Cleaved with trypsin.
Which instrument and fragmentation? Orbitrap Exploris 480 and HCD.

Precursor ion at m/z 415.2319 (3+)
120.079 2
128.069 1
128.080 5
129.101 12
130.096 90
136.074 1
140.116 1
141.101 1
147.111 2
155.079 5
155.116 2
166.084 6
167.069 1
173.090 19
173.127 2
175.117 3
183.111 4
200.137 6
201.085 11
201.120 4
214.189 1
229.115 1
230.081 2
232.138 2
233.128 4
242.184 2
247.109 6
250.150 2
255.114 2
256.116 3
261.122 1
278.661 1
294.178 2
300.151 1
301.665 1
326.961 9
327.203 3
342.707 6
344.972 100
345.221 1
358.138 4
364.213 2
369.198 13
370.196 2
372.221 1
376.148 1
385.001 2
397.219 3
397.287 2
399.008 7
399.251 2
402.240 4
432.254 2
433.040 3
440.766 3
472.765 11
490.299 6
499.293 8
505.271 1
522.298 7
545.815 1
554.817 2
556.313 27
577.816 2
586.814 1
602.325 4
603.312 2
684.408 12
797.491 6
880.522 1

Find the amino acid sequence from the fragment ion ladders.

Converting the precursor at m/z 415.2319 (3+) to neutral mass gives 1242.674 Da.

y series | from C-terminus | start H2O + H+ (19.018):
y1 175.117: +156.099 = R
y2 232.138: +57.021 = G
y3 345.221: +113.083 = L/I
y4 402.240: +57.019 = G
y5 499.293: +97.053 = P
y6 556.313: +57.020 = G
y7 684.408: +128.095 = K
y8 797.491: +113.083 = L/I
Intact peptide (MH+) less the final y ion: 446.19 = a gap, not read here

b series | from N-terminus | start H+ (1.007):
b2 201.085: +200.078 = a gap that fits A + E (order open)
b3 300.151: +99.066 = V

From b 300.151, y 797.491 and the neutral mass: 147.05 = M(+15.99)

Partial sequence: (200.078 Da)VM(+15.99)LKGPGLGR. Leu and Ile weigh the same, so both are written L.

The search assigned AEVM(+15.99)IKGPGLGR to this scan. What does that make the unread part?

AE accounts for the 200.078 gap (calc. 200.080).
Whole peptide: calculated 1242.675 Da, measured 1242.674.

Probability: 0.99
Marked peaks:
a_2	173.090
y_1	175.117
b_2	201.085
y_2	232.138
y_5++	250.150
y_6++	278.661
b_3	300.151
y_7++	342.707
y_3	345.221
internal EVM(+15.99)-H2O	358.138
internal EVM(+15.99)	376.148
y_8++	399.251
y_4	402.240
y_9-CH4SO++	440.766
y_9++	472.765
y_10-CH4SO++	490.299
y_5	499.293
y_10++	522.298
y_11-CH4SO++	554.817
y_6	556.313
y_11-H2O++	577.816
y_11++	586.814
y_7	684.408
y_8	797.491
y_9-CH4SO	880.522